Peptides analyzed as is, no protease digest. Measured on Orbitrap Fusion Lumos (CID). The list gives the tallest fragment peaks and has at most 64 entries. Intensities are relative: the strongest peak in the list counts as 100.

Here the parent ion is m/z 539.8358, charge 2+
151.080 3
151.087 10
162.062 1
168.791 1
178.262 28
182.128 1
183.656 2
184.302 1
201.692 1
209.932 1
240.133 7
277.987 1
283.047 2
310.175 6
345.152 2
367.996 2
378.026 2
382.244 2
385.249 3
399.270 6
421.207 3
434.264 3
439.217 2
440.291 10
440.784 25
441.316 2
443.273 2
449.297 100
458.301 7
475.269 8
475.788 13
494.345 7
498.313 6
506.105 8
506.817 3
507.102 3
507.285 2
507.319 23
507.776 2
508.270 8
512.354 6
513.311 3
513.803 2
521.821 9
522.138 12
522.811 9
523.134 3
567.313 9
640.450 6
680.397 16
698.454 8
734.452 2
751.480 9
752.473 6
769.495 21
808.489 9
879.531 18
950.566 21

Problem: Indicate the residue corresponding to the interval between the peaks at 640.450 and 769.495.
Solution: The match is glutamate (E): gap 129.045, residue mass 129.043.

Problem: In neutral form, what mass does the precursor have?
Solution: The neutral mass is 1077.657 Da, from (m/z − 1.00728) × 2.

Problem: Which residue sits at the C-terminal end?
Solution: Residue: tyrosine (Y).

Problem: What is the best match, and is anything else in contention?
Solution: KAAKLKEKY
Reliability: near certain

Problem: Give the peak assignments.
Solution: 182.128 = b2-H2O, 310.175 = y2, 382.244 = b4-NH3, 385.249 = b7++, 399.270 = b4, 421.207 = y3-H2O, 439.217 = y3, 440.291 = b8-H2O++, 440.784 = b8-NH3++, 441.316 = internal AKLK, 449.297 = b8++, 475.788 = y8++, 494.345 = b5-H2O, 512.354 = b5, 567.313 = y4, 640.450 = b6, 680.397 = y5, 751.480 = b7-H2O, 769.495 = b7, 808.489 = y6, 879.531 = y7, 950.566 = y8